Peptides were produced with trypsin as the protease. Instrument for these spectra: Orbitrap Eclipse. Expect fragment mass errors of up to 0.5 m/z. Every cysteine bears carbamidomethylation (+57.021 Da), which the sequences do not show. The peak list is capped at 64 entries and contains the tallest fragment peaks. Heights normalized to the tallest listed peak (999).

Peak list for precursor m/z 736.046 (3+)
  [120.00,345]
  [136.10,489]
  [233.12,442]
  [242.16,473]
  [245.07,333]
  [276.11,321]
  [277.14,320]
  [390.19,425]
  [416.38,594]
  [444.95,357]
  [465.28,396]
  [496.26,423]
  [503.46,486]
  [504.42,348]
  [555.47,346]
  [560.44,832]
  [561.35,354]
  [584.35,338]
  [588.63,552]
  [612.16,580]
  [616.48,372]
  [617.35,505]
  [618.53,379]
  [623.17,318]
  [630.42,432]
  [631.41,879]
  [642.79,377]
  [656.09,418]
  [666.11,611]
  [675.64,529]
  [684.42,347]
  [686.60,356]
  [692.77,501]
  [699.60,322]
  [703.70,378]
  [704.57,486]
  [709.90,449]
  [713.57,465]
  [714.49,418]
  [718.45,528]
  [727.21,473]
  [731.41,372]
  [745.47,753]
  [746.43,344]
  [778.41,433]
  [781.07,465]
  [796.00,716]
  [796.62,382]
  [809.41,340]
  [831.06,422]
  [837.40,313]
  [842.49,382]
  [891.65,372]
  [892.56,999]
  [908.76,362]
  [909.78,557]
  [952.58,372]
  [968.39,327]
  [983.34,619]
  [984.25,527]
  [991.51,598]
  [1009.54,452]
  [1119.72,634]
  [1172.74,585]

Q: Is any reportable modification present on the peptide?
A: Yes. To be listed: oxidation on M3.

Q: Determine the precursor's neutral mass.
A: Neutral mass = 3 × (m/z − 1.00728) = 2205.116 Da.

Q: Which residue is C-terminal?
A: Lysine (K).

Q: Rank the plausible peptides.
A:
1) IQM(ox)QVDQEVNLFDVDLRK (0.99)

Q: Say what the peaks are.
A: y3 (416.38), y5 (630.42), y6 (745.47), y7 (892.56), y9 (1119.72), y9^2+ (560.44), y13^2+ (796.00), y15^2+ (909.78), y16^2+ (983.34), b2 (242.16), b16^2+ (952.58), b6 or b12^2+ (731.41), imm F (120.00), y6 isotope (746.43)

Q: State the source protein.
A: Transmembrane protein (TGME49_311230, A0A125YPQ0), residues 3667 to 3684.

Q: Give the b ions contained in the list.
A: b2 and b16.

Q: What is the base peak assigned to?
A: The peak at m/z 892.56 is the ion y7, which here means the last 7 residues (FDVDLRK), charge 1+.